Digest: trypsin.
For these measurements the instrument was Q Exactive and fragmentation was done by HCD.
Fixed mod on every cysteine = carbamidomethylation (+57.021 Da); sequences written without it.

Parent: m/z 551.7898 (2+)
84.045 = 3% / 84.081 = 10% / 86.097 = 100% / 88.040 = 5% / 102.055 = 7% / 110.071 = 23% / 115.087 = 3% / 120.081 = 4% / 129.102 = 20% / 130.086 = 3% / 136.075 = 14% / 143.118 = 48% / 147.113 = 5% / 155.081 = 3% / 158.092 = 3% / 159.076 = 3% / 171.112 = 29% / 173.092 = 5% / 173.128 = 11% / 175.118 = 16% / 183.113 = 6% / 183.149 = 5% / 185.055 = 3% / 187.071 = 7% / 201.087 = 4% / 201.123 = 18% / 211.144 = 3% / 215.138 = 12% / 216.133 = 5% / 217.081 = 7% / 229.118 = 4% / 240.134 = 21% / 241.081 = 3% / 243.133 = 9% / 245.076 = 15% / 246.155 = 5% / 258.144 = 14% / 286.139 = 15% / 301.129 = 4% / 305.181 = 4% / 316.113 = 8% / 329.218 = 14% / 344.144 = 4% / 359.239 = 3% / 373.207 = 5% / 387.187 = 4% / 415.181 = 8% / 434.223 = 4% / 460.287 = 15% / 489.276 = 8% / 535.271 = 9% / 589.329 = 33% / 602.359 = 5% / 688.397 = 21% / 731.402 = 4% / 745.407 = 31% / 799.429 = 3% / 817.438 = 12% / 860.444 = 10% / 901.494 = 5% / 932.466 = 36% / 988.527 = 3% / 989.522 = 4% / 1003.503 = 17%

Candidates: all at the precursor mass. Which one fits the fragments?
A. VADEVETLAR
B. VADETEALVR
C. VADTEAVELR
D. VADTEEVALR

(A)
Matched b and y ions: 12 for A, 8 for B, 7 for C and 8 for D.

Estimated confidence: firm, 99%
What each peak is:
y1 175.118
y2 246.155
y3 359.239
y4 460.287
y5 589.329
y6 688.397
y7 817.438
y8 932.466
y9 1003.503
b2 171.112
b3 286.139
b4 415.181
y1-NH3 158.092
y7-H2O 799.429
a2 143.118
a3 258.144
a4 387.187
int. AD-CO 159.076
int. AD 187.071
int. EV-CO 201.123
int. TL 215.138
int. DE-CO 217.081
int. EV 229.118
int. DE 245.076
int. ADE 316.113
int. DEV 344.144
Imm-E-H2O 84.045
Imm-L/I 86.097
Imm-D 88.040
Imm-E 102.055